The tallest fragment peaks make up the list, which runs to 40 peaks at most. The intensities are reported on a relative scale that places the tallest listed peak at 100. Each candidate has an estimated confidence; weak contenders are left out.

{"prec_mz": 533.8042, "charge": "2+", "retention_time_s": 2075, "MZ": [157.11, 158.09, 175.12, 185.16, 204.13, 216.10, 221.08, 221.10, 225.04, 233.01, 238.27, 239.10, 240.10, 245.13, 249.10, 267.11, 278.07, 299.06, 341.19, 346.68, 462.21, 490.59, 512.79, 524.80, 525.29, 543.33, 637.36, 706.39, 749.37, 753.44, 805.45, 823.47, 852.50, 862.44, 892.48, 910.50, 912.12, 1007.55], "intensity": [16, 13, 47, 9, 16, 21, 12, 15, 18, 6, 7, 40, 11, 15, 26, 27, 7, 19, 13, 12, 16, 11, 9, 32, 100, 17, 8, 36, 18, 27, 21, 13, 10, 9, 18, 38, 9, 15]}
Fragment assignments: 175.12 is y1, 637.36 is y5, 823.47 is y7, 910.50 is y8, 543.33 is b5, 706.39 is b6, 805.45 is b7, 892.48 is b8, 157.11 is y1-H2O, 158.09 is y1-NH3, 245.13 is y2-NH3, 524.80 is precursor-H2O++, 525.29 is precursor-NH3++
Best candidate: RSSVLYVSR
Est. probability: 0.99
Could also be: none close
Formula: C46H79N15O14; Precursor mass error: +0.7 ppm; Organism: Aquifex aeolicus; Residues the ladder does not order: S3-V4

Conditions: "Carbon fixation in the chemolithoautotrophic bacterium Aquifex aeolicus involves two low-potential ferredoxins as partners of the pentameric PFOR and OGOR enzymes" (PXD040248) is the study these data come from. The sample is from Aquifex aeolicus. Conditions of this sample: strain: VF5; material: cells; medium: SME mineral medium with H2/CO2 and thiosulfate; time: late exponential phase; extract: soluble fraction. Protein digestion was performed with trypsin. Run on Q Exactive, fragmented with HCD.